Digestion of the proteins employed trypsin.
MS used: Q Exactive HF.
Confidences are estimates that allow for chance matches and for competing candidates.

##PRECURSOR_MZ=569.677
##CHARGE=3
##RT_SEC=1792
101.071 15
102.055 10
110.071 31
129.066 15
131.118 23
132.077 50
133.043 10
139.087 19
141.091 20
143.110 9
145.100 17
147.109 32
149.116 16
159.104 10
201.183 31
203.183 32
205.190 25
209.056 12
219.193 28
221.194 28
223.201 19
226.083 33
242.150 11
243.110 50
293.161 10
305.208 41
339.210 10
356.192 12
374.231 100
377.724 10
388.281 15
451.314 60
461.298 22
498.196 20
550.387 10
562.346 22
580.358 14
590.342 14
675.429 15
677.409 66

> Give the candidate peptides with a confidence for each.
  NQLK(itraq8)ELPEK(itraq8) (98%)

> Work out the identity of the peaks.
101.071 imm Q
102.055 imm E
226.083 b2-17
243.110 b2
339.210 y3^2
356.192 b3
451.314 y1
562.346 y2-18
580.358 y2
675.429 internal-LK(itraq8)E
677.409 y3

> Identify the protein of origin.
Decorin (A0A8C2RH96), residues 140 to 148; number of other genes with the same peptide: 6.